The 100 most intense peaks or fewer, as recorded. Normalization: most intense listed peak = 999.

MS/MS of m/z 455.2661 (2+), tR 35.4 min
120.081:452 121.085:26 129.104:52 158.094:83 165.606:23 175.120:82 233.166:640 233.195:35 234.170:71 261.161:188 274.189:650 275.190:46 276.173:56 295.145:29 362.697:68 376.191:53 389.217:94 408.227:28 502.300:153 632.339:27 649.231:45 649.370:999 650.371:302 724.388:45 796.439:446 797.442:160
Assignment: IFFIDVR, 0.99
Molecular formula: C45H68N10O10
Monoisotopic mass: 908.5120 Da
Error: +6.2 ppm
Intensity explained: 93%
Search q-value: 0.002
Measured neutral mass: 908.518 Da
Specificity: one end was not made by the enzyme
Matched peaks: 120.081 immonium F, 121.085 immonium F isotope, 158.094 y1-NH3, 175.120 y1, 233.166 a2, 234.170 a2 isotope, 261.161 b2, 274.189 y2, 275.190 y2 isotope, 295.145 internal FF, 376.191 internal FID, 389.217 y3, 408.227 b3, 502.300 y4, 632.339 y5-NH3, 649.370 y5, 650.371 y5 isotope, 796.439 y6, 797.442 y6 isotope

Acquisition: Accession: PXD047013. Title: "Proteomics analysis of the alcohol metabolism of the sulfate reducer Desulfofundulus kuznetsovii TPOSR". The biological source of the sample is Desulfofundulus sp. TPOSR. Experimental condition: strain: TPOSR (DSM 110707); genome: GCF_011393055.1; material: cells; treatment: methanol (20 mM) as electron donor; time: mid-exponential phase. The proteins had been digested by trypsin. The spectra come from Orbitrap Exploris 480, and fragmentation was by HCD.